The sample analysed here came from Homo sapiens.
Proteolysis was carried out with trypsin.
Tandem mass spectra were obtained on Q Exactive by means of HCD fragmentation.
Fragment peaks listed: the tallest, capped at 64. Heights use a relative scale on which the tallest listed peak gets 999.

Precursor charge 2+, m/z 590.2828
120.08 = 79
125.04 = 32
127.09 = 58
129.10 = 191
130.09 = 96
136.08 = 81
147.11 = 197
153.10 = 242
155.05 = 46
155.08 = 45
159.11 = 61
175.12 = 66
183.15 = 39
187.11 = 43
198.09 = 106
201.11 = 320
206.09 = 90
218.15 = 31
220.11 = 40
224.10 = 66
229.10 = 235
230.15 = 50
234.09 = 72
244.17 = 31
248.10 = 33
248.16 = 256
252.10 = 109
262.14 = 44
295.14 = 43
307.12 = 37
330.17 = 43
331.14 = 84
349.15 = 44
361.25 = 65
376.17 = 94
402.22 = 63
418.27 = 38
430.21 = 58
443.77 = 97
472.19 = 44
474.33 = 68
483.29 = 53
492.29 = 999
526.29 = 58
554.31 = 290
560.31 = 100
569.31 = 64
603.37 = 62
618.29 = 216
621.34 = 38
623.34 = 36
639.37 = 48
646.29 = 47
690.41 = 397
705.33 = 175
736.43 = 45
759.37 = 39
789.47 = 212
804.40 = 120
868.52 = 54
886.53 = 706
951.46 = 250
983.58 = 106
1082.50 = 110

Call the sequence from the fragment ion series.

Converting the precursor at m/z 590.2828 (2+) to neutral mass gives 1178.551 Da.

With water plus a proton (19.018) as the starting point, the y ladder from the C-terminus reads:
y1 147.11: +128.09 = K
y2 262.14: +115.03 = D
y? 618.29: +356.15 = a gap that this step does not resolve
y? 705.33: +87.04 = S
y? 804.40: +99.07 = V
y? 951.46: +147.06 = F
y? 1082.50: +131.04 = M
From the final y ion to the full peptide (MH+): 97.06 = P

b ions read from the N-terminal end; the starting point is a proton (1.007):
b2 229.10: +228.09 = a gap consistent with D + L/I, or E + V, or M + P, or N + N
b3 376.17: +147.07 = F

These steps get as far as PMFVS[356.15 Da]DK, leaving the gaps open.

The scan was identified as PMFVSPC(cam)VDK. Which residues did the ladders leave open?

The gap of 356.15 is PC(cam)V, calculated 356.152.
Peptide mass: 1178.546 Da (calculated).

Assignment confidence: very strong
Explained peaks: 147.11 y1+, 262.14 y2+, 618.29 y5+, 705.33 y6+, 804.40 y7+, 951.46 y8+, 1082.50 y9+, 229.10 b2+, 376.17 b3+, 129.10 y1-H2O+, 130.09 y1-NH3+, 201.11 a2+, 472.19 PC(cam)VD internal, 120.08 Imm-F